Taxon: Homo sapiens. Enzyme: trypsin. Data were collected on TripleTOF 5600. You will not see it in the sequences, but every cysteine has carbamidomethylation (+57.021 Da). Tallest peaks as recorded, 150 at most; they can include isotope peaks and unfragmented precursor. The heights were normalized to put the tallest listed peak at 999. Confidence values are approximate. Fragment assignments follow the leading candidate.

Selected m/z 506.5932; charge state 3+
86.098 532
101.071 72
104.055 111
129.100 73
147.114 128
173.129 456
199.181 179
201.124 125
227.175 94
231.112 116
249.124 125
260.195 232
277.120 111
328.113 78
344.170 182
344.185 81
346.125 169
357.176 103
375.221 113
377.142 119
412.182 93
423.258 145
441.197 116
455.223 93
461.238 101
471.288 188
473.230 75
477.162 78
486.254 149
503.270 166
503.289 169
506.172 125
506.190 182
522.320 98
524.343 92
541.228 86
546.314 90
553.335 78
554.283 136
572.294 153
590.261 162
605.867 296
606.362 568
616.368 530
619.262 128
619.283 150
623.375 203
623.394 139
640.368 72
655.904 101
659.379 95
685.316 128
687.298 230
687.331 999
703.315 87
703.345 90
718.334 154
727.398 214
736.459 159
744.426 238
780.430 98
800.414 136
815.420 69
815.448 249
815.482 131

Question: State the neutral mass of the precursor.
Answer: Evaluating 3 × (m/z − 1.00728) gives 1516.758 Da.

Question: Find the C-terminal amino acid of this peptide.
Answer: K, that is, lysine.

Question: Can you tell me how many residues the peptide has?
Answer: Its length is 13 residues.

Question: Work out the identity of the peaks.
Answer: y(1) 147.114 | y(2) 260.195 | y(3) 375.221 | y(4) 503.289 | y(5) 616.368 | y(6) 744.426 | y(7) 815.448 | b(2) 227.175 | b(5) 572.294 | b(6) 703.345 | y(4)-NH3 486.254 | y(6)-NH3 727.398 | b(5)-H2O 554.283 | b(6)-H2O 685.316 | a(2) 199.181 | internal-DET-H2O 328.113 | internal-DET 346.125 | internal-LQD 357.176 | internal-DETM 477.162 | immonium L/I 86.098 | immonium Q 101.071 | immonium M 104.055

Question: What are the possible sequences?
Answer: IIDETMAQLQDLK, probability 0.90

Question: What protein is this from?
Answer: Structural maintenance of chromosomes protein 1A (SMC1A, Q14683), residues 862 to 874.